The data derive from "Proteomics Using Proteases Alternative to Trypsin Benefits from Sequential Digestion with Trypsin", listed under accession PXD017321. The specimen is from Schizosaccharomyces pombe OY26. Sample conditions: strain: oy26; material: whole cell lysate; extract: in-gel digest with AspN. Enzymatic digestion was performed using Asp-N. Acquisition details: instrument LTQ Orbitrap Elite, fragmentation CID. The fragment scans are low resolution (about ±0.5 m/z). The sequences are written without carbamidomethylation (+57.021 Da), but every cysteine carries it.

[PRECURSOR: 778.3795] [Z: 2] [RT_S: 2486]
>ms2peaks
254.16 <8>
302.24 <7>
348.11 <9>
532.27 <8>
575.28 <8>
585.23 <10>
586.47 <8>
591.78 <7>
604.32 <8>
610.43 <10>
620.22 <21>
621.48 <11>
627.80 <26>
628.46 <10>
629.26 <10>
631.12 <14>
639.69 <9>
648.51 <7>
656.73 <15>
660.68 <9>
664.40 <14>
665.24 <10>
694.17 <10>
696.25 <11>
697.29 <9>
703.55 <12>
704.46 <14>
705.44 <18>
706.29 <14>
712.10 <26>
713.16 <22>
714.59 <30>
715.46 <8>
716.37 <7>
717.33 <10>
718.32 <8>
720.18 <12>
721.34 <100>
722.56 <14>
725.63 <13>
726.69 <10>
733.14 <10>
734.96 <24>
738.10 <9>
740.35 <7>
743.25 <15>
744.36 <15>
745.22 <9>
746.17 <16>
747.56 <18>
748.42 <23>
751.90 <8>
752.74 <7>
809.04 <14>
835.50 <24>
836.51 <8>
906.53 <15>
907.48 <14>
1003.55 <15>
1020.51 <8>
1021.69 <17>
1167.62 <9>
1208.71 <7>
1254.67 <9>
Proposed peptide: DWSFNASKSGKSNK (99%)
Mods: none
Molecular formula: C67H102N20O23
Monoisotopic mass: 1554.7427 Da
Intensity explained: 30%
Cleavages seen: 9 of 13
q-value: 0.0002
Protein match: Uncharacterized protein C57A7.06 (SPAC57A7.06, P87137)
Position in protein: 81-94
Precursor neutral mass: 1554.744 Da
Fragment matches: 348.11 y3 | 620.22 y6 | 748.42 y7 | 835.50 y8 | 906.53 y9 | 1020.51 y10 | 1167.62 y11 | 1254.67 y12 | 302.24 b2 | 721.34 b6 | 1208.71 b11 | 648.51 b12++ | 1003.55 y10-NH3 | 575.28 y11-H2O++ | 836.51 y8 13C